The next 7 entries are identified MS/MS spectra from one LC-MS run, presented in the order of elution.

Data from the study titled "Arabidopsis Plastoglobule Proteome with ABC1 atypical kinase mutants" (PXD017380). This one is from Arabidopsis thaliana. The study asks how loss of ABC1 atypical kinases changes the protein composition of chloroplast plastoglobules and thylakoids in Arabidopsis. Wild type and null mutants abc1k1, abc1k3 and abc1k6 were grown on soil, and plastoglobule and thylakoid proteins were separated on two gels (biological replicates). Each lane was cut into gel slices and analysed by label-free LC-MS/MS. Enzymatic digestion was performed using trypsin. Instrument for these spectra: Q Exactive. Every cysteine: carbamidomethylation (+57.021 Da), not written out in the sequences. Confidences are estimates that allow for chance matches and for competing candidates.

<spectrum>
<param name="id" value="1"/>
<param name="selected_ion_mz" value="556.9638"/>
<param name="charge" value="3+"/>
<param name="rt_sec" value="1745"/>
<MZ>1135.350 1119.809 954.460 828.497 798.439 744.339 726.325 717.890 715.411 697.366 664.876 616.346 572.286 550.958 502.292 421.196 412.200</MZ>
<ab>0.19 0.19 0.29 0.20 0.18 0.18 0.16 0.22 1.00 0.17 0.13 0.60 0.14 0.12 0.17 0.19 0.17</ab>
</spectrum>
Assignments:
mz,ion
502.29,y5
616.35,y6
715.41,y7
828.50,y8
744.34,b6
421.20,b7(2+)
954.46,b8
726.33,b6-H2O
550.96,precursor-H2O(3+)
Possible peptides:
#1 KHEFDSPLVNNAGIK (fairly confident)
Modified residues: none
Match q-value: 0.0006

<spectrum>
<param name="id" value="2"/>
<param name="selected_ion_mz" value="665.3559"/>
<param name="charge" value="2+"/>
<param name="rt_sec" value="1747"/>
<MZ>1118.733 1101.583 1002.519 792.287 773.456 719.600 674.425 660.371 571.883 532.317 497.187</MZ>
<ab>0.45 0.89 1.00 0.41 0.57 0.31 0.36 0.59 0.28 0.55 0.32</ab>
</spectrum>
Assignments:
mz,ion
532.32,y5
660.37,y6
773.46,y7
1002.52,y9
1101.58,y10
Possible peptides:
#1 EVVDNIQSQVAK (fairly confident)
Modified residues: none
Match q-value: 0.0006

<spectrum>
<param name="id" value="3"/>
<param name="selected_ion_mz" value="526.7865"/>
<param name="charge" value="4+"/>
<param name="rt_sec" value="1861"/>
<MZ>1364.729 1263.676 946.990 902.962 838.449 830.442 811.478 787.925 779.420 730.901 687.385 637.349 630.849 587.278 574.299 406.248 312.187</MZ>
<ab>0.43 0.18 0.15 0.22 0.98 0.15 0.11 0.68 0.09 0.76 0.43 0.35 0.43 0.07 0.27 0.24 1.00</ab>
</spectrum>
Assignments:
mz,ion
637.35,y5
574.30,y9(2+)
630.85,y10(2+)
687.39,y11(2+)
730.90,y12(2+)
787.93,y13(2+)
838.45,y14(2+)
902.96,y15(2+)
779.42,y13-NH3(2+)
830.44,b15-H2O(2+)
Possible peptides:
#1 VLSETNSLLRPQEPLDHR (fairly confident)
Modified residues: none
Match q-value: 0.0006

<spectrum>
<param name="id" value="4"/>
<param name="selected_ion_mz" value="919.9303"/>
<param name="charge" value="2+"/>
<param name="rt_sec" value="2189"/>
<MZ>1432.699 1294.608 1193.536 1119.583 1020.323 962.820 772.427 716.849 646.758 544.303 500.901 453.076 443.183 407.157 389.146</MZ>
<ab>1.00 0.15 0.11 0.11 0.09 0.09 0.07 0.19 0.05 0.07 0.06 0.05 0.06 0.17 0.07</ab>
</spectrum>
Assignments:
mz,ion
544.30,y5
772.43,y7
1119.58,y10
1432.70,y13
716.85,y13(2+)
407.16,b3
389.15,b3-H2O
Possible peptides:
#1 NYEPSEEAFDINSVPK (fairly confident)
Modified residues: none
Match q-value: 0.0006

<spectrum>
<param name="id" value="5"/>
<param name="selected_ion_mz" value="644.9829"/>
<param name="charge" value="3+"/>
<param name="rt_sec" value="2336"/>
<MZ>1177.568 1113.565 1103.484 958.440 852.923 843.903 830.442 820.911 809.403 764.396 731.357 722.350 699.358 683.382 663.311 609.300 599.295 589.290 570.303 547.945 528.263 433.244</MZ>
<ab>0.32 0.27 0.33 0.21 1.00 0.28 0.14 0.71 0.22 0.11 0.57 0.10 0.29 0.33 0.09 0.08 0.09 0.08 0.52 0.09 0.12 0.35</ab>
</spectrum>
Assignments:
mz,ion
433.24,y4
570.30,y5
683.38,y6
830.44,y7
1177.57,y10
589.29,y10(2+)
731.36,y12(2+)
809.40,y14(2+)
852.92,y15(2+)
609.30,b6
1103.48,b10
699.36,y12-CH4SO(2+)
722.35,y12-H2O(2+)
820.91,y15-CH4SO(2+)
843.90,y15-H2O(2+)
Possible peptides:
#1 DLSGVHFAM[+15.9949]EFLHANTK (confident)
Modified residues: oxidation on M9
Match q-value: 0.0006

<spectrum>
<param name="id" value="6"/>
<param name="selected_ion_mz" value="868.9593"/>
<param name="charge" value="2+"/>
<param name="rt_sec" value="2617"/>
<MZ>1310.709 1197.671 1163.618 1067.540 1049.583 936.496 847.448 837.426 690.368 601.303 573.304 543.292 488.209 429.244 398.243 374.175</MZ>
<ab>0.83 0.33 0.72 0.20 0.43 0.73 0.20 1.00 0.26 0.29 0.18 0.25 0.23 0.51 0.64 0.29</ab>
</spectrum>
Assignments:
mz,ion
429.24,y4
543.29,y5
690.37,y6
837.43,y7
936.50,y8
1049.58,y9
1163.62,y10
1310.71,y11
374.18,internal PEF
601.30,internal PEFNL
Possible peptides:
#1 VTPEFNLVFFNPNAK (confident)
Modified residues: none
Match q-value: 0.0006

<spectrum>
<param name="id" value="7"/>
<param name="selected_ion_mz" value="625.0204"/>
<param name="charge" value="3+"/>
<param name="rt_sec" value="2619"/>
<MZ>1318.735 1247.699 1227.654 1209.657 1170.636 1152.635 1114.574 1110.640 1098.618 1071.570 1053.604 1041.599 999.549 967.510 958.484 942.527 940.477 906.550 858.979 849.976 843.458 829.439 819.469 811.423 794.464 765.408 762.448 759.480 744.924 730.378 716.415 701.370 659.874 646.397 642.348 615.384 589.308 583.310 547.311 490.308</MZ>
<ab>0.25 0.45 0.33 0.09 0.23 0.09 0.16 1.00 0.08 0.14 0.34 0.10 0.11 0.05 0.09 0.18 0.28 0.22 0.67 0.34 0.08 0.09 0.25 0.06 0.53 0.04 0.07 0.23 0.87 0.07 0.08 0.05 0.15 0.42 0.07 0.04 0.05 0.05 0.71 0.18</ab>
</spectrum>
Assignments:
mz,ion
490.31,y4
646.40,y6
759.48,y7
906.55,y8
1053.60,y9
1110.64,y10
1247.70,y11
1318.74,y12
659.87,y12(2+)
716.42,y13(2+)
744.92,y14(2+)
794.46,y15(2+)
858.98,y16(2+)
967.51,b10
1114.57,b11
1227.65,b12
547.31,y10-NH3(2+)
849.98,y16-H2O(2+)
1209.66,b12-H2O
Possible peptides:
#1 GVEVGLAHGFFLVGPFVK (confident)
Modified residues: none
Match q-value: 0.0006